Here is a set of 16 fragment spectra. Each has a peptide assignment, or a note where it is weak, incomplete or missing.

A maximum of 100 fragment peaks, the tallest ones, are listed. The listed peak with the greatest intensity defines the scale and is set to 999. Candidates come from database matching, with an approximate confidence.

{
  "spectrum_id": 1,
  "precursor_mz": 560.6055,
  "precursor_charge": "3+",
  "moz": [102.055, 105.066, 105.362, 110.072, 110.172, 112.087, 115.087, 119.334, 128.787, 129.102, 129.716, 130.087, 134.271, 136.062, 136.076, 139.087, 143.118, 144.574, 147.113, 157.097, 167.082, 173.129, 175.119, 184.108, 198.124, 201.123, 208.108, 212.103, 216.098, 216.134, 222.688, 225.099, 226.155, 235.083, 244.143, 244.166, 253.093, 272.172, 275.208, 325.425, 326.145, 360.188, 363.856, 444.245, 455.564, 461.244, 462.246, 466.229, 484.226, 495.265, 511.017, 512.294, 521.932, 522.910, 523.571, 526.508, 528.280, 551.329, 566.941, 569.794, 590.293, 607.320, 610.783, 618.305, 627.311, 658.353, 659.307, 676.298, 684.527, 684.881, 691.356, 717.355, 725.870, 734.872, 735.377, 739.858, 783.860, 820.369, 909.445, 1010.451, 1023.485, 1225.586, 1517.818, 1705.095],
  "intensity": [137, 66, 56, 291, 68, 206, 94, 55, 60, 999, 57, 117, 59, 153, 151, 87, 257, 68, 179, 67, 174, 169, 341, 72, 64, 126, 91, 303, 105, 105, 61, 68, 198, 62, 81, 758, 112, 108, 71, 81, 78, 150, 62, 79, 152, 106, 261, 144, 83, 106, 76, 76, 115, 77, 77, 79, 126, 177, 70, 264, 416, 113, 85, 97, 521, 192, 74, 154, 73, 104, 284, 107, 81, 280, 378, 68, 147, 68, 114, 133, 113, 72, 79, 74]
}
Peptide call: LSKDLDRPESQS[Phospho]PK, good, 95%
Matched intensity: 42%; Taxon: Homo sapiens; Order not fixed by the main ion series: L5-S12
Fragment matches: 102.055 = imm. E; 112.087 = imm. R-17; 129.102 = y1-18; 130.087 = y1-17; 147.113 = y1; 157.097 = y3-98^2; 173.129 = a2; 201.123 = b2; 226.155 = y2-18; 244.166 = y2; 444.245 = b4; 522.910 = y13^3; 528.280 = y5-98; 569.794 = y10-98^2; 627.311 = y11-98^2; 676.298 = y11^2; 691.356 = y12-98^2; 734.872 = y13-98^2; 735.377 = y13-98^2 iso1; 783.860 = y13^2

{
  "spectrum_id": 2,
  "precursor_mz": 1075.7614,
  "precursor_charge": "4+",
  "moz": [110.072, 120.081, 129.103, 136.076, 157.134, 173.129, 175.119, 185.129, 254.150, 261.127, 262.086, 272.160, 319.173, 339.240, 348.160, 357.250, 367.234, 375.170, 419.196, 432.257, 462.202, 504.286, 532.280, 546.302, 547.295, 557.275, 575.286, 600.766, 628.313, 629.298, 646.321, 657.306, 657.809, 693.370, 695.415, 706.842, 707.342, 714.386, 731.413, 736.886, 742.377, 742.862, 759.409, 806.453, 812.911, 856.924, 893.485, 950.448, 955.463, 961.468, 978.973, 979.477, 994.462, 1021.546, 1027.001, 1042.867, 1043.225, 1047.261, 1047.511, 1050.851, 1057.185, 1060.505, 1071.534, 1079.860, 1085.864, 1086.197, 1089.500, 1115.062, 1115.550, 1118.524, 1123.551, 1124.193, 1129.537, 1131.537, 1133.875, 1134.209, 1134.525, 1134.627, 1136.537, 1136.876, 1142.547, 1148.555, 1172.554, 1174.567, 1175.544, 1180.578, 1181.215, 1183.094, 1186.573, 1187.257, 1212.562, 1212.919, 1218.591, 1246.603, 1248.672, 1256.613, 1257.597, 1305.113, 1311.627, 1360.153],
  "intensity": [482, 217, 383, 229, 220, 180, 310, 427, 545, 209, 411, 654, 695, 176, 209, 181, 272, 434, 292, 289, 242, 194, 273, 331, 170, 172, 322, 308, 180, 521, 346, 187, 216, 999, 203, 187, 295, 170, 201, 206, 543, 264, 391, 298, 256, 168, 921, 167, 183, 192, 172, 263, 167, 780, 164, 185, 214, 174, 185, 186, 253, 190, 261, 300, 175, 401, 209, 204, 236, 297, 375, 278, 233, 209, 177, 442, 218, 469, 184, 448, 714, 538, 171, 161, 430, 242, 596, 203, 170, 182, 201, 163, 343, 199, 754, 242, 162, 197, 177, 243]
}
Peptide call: LASLM[Oxidation]NLGMSSSLNQQGAHSALS[Phospho]SASTSSHNLQSIFNIGSR, speculative, 25% or LASLM[Oxidation]NLGMSSSLNQQGAHSALSS[Phospho]ASTSSHNLQSIFNIGSR, speculative, 25% or LASLM[Oxidation]NLGMSSSLNQQGAHSALSSAS[Phospho]TSSHNLQSIFNIGSR, speculative, 20% or LASLM[Oxidation]NLGMSSSLNQQGAHS[Phospho]ALSSASTSSHNLQSIFNIGSR, speculative, 10% or another sequence or form, speculative, 20%
Positional isomers that this scan does not fully resolve.
Taxon: Homo sapiens
Fragment matches (best match): 110.072 = imm. H; 120.081 = imm. F; 157.134 = a2; 175.119 = y1; 185.129 = b2; 254.150 = b3-18; 261.127 = internal LM[Oxidation]; 262.086 = internal M[Oxidation]N; 272.160 = b3; 319.173 = y3; 348.160 = internal SLM[Oxidation]; 367.234 = b4-18; 375.170 = internal LM[Oxidation]N; 419.196 = internal ASLM[Oxidation]; 432.257 = y4; 462.202 = internal SLM[Oxidation]N; 504.286 = a5; 532.280 = b5; 546.302 = y5; 628.313 = b6-18; 629.298 = b6-17; 646.321 = b6; 693.370 = y6; 695.415 = b7-64; 731.413 = a7; 736.886 = y13^2; 742.377 = b7-17; 759.409 = b7; 806.453 = y7; 893.485 = y8; 978.973 = b19^2; 979.477 = b19^2 iso1; 1021.546 = y9; 1060.505 = y30^3; 1118.524 = y32^3; 1134.627 = y10; 1172.554 = y22^2; 1181.215 = y34^3; 1248.672 = y11; 1305.113 = y25^2

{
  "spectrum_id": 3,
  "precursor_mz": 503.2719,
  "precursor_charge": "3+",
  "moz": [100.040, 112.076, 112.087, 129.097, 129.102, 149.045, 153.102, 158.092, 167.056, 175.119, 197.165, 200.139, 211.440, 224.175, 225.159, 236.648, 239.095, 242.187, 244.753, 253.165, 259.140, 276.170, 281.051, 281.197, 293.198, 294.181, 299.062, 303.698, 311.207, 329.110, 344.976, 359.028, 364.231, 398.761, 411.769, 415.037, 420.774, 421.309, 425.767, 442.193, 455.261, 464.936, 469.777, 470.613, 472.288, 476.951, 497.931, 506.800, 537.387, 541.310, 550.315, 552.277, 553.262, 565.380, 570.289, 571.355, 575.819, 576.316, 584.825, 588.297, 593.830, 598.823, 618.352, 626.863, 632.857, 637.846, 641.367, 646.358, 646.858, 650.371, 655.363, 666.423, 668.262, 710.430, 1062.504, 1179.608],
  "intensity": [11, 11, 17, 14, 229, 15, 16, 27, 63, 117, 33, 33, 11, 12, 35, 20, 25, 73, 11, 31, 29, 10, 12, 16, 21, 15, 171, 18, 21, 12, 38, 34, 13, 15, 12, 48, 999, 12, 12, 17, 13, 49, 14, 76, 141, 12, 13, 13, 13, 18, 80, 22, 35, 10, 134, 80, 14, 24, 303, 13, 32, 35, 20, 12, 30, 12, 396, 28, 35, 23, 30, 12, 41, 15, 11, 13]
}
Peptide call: KLS[Phospho]SGDLRVPVTR, good, 85% or KLSS[Phospho]GDLRVPVTR, speculative, 15%
Positional isomers that this scan does not fully resolve.
Matched intensity: 65%; Taxon: Homo sapiens; Order not fixed by the main ion series: K1-L2, G5-D6, P10-V11
Fragment matches (best match): 112.087 = imm. R-17; 158.092 = y1-17; 175.119 = y1; 224.175 = b2-18; 225.159 = b2-17; 236.648 = y4^2; 242.187 = b2; 259.140 = y2-17; 276.170 = y2; 311.207 = b3-98; 364.231 = y6^2; 411.769 = y7-18^2; 420.774 = y7^2; 455.261 = b5-98; 469.777 = b9-98^2; 470.613 = prec-98^3; 472.288 = y4; 506.800 = y9^2; 541.310 = y10-18^2; 550.315 = y10^2; 570.289 = b6-98; 571.355 = y5; 584.825 = y11-98^2; 641.367 = y12-98^2; 668.262 = b6; 710.430 = y6-17

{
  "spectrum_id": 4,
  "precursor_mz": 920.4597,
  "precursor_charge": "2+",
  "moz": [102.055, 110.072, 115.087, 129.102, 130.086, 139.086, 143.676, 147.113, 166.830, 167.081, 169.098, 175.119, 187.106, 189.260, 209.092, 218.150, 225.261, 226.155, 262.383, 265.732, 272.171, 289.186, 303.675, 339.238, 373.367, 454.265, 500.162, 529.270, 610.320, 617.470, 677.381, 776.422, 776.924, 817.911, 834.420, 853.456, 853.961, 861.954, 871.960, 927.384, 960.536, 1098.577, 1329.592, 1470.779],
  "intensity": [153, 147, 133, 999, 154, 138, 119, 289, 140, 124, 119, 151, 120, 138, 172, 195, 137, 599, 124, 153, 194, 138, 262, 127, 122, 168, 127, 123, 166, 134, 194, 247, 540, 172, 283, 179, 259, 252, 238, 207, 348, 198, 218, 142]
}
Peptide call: none found

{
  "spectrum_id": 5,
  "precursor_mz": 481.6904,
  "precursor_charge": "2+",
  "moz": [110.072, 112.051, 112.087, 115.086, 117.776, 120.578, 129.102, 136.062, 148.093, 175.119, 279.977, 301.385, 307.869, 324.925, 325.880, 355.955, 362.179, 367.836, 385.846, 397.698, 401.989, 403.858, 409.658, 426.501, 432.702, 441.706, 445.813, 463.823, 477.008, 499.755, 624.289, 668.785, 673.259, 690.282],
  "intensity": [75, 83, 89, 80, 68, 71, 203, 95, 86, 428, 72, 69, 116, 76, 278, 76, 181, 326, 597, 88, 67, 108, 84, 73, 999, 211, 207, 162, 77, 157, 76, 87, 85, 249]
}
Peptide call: not identified

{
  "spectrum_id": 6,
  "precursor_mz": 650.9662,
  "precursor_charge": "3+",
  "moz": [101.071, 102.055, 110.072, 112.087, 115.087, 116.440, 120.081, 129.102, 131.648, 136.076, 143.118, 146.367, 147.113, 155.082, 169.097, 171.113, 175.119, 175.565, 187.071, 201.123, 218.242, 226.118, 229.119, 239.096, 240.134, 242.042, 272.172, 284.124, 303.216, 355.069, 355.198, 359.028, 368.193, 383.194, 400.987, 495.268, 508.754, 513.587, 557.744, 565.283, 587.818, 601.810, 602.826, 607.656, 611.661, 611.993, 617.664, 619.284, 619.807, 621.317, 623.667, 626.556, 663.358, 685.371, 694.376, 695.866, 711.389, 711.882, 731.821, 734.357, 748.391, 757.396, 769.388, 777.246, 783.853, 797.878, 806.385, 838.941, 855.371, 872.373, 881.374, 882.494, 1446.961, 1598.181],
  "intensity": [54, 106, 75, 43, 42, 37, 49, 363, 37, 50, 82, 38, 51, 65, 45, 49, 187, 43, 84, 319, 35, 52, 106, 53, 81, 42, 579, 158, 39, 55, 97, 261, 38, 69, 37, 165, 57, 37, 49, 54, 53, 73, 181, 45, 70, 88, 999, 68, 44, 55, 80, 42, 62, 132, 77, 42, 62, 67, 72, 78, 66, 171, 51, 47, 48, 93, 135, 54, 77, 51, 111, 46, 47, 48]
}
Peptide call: no confident match

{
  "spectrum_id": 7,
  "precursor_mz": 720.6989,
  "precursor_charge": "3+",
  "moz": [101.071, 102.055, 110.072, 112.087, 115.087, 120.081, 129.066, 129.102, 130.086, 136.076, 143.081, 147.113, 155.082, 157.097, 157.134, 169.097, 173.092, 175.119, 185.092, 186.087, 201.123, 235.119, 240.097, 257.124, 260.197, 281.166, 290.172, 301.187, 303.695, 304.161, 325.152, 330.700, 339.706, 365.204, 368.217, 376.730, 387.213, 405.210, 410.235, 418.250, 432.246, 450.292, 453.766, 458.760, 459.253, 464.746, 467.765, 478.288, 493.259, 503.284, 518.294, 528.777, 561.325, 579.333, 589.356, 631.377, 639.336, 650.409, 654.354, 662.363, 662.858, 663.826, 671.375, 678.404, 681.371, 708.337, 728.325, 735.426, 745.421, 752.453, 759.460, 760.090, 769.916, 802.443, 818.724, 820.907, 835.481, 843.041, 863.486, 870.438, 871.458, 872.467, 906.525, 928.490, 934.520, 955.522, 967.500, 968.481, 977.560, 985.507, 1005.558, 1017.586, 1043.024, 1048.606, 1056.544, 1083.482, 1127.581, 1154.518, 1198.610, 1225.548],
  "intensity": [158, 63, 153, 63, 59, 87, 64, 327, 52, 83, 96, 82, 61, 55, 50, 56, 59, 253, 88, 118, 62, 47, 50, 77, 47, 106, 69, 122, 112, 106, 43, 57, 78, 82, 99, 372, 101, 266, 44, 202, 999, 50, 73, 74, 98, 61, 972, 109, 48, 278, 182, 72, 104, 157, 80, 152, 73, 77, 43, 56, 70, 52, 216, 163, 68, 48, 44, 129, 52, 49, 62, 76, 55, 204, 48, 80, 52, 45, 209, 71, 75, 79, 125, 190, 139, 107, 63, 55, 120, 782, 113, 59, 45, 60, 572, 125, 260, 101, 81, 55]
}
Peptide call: no confident match

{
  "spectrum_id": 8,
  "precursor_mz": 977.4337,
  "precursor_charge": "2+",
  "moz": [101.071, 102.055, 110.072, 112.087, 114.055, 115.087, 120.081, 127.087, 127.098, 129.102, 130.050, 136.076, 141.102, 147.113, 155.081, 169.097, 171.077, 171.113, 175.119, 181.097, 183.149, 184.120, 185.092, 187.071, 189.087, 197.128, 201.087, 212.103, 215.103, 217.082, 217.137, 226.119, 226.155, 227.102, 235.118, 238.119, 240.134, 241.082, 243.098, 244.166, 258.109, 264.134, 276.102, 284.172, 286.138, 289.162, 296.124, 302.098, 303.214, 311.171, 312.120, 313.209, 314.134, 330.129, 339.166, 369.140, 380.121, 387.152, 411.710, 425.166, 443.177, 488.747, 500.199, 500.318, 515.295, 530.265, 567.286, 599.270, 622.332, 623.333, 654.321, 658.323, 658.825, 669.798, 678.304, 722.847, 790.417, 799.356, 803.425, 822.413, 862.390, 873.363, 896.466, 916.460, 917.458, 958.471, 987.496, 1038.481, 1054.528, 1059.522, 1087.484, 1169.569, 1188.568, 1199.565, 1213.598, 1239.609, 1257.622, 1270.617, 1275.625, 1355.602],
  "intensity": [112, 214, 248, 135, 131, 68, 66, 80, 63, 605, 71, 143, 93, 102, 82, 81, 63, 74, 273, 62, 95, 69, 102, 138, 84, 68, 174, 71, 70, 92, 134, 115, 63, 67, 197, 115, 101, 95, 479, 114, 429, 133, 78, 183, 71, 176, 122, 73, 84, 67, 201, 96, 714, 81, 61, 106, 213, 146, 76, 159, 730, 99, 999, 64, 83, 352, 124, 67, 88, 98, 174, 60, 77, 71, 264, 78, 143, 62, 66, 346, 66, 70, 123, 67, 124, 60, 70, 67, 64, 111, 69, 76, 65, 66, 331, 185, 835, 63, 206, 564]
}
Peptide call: [Acetyl]-AEAEGVPTT[Phospho]PGPASGSTFR, good, 95%
Matched intensity: 58%; Taxon: Homo sapiens; Order not fixed by the main ion series: P7-T9, P10-G11, P12-A13, G15-F18
Fragment matches: 102.055 = imm. E; 112.087 = imm. R-17; 114.055 = b1; 120.081 = imm. F; 127.087 = internal PG-28; 141.102 = internal PA-28; 155.081 = internal PG; 169.097 = internal PA; 171.077 = internal ST-18; 175.119 = y1; 187.071 = internal EG; 189.087 = internal ST; 197.128 = internal VP; 201.087 = internal EA; 215.103 = a2; 226.119 = internal GPA; 243.098 = b2; 258.109 = internal AEG; 286.138 = a3; 296.124 = b3-18; 312.120 = internal EAE-18; 314.134 = b3; 330.129 = internal EAE; 380.121 = internal PTT[Phospho]; 387.152 = internal EAEG; 425.166 = b4-18; 443.177 = b4; 488.747 = y10^2; 500.199 = b5; 530.265 = y11-98^2; 567.286 = y5; 599.270 = b6; 654.321 = y6; 678.304 = y13^2; 822.413 = y8; 958.471 = y10-18; 1059.522 = y11-98; 1257.622 = y13-98; 1355.602 = y13

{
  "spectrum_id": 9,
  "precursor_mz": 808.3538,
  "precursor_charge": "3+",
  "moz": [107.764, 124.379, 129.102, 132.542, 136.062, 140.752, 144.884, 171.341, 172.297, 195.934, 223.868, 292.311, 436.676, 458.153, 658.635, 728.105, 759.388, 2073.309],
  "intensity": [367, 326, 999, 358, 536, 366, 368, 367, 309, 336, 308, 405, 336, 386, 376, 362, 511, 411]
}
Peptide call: no reliable match

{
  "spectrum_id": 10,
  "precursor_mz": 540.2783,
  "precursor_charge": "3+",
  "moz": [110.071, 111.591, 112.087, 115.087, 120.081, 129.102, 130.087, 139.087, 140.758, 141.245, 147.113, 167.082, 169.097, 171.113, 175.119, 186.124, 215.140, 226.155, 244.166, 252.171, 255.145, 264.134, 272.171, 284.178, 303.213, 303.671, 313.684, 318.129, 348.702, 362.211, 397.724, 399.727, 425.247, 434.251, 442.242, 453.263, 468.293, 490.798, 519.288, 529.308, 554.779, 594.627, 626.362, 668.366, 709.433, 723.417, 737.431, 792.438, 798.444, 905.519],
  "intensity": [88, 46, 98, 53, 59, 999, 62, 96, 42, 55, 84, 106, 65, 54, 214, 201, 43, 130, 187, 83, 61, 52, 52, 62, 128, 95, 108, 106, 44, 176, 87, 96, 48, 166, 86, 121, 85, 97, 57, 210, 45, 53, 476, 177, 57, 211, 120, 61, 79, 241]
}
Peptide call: GKSETILS[Phospho]PPPEKR, firm, 99%
Matched intensity: 43%; Taxon: Homo sapiens; Order not fixed by the main ion series: G1-K2, S3-S8, P11-E12
Fragment matches: 112.087 = imm. R-17; 169.097 = b2-17; 175.119 = y1; 186.124 = b2; 215.140 = internal TI; 255.145 = b3-18; 303.213 = y2; 313.684 = y5^2; 318.129 = internal SET; 362.211 = y6^2; 453.263 = y8-98^2; 529.308 = y4; 626.362 = y5; 668.366 = y12-98^2; 723.417 = y6; 792.438 = y7-98; 905.519 = y8-98

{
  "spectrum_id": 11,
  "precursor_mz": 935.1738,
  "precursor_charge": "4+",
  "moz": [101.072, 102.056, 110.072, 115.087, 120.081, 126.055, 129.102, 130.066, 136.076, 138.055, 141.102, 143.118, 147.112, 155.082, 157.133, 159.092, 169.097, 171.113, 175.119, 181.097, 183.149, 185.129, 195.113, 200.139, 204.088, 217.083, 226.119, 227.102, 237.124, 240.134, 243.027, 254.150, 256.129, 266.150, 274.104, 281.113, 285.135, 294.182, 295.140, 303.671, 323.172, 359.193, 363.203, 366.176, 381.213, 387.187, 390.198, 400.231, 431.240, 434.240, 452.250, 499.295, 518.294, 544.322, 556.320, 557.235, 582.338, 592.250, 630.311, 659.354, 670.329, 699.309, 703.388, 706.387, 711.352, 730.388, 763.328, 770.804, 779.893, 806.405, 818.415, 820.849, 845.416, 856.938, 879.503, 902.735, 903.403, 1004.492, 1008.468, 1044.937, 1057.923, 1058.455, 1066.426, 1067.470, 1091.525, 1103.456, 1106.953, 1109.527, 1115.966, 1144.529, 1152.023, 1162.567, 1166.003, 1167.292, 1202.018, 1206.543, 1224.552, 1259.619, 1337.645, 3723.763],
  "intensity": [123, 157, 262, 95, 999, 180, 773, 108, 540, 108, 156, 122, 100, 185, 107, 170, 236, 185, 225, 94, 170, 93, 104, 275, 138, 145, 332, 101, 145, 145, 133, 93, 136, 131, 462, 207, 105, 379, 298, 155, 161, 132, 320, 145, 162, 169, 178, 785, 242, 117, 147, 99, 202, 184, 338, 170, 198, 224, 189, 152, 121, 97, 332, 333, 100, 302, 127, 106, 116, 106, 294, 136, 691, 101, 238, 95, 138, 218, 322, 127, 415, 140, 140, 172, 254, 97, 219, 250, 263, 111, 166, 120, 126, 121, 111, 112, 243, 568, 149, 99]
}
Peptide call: unassigned

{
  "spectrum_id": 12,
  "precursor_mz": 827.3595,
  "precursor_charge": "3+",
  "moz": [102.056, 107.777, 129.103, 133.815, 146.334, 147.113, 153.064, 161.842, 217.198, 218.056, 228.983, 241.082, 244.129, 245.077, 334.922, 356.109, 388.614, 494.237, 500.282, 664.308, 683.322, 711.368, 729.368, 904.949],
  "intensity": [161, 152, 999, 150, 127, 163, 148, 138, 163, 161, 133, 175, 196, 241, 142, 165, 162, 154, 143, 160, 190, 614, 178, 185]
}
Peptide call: no peptide assigned

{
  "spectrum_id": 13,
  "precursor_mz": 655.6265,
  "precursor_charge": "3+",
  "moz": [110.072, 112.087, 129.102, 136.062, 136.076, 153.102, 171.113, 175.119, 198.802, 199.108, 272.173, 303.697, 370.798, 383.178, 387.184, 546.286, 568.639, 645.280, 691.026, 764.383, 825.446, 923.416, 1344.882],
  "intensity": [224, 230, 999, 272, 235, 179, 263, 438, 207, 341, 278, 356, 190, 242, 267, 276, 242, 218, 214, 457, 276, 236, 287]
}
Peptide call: none found

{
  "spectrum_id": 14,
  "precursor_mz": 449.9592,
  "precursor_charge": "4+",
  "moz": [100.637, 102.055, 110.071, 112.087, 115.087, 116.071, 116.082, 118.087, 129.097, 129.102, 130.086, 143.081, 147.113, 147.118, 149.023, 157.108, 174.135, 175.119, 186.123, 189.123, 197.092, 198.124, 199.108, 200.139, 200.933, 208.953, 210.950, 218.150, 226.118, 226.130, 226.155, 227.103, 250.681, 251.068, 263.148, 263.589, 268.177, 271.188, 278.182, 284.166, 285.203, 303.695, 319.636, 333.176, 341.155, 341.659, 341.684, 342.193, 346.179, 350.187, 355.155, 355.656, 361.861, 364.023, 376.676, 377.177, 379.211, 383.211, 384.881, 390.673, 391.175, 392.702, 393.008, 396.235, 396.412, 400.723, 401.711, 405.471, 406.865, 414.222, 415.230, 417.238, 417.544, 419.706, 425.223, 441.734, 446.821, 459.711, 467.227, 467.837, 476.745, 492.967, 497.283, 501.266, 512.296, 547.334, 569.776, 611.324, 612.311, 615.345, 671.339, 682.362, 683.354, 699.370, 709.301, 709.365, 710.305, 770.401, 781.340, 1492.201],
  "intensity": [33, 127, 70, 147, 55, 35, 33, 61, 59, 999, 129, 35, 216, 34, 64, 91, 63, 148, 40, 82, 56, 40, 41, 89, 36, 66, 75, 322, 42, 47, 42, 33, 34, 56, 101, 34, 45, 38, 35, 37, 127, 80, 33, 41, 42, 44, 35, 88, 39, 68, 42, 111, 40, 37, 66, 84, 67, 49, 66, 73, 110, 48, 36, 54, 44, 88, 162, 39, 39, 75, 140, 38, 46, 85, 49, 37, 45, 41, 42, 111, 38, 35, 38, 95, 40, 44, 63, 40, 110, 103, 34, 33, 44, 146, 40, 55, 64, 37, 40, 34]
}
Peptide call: unidentified

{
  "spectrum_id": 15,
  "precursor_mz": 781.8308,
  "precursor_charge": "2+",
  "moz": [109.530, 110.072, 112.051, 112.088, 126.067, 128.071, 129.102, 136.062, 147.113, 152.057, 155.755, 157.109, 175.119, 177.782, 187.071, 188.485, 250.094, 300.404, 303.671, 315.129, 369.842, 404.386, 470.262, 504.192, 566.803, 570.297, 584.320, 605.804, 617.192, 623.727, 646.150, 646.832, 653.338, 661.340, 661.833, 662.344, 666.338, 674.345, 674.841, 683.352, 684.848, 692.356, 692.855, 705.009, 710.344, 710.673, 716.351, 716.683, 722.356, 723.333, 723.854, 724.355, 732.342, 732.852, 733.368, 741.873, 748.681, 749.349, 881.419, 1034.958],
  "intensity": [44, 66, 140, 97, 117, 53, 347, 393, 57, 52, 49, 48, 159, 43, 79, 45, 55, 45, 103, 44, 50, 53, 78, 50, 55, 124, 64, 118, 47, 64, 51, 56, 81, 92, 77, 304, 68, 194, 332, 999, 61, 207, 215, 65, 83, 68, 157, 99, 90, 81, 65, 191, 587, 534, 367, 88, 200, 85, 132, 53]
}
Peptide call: unassigned

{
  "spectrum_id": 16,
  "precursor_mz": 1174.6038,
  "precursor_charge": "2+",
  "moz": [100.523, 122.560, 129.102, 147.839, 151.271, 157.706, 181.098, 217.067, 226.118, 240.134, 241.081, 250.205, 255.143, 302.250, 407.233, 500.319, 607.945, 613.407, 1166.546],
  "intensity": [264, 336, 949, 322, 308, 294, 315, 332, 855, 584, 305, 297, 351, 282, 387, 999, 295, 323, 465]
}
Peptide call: no peptide assigned

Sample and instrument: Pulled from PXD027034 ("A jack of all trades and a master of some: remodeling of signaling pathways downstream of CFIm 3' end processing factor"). The sample derives from Homo sapiens. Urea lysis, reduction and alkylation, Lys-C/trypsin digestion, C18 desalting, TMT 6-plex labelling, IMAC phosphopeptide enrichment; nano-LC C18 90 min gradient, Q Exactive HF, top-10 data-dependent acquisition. Measurements were performed with Q Exactive HF as the instrument.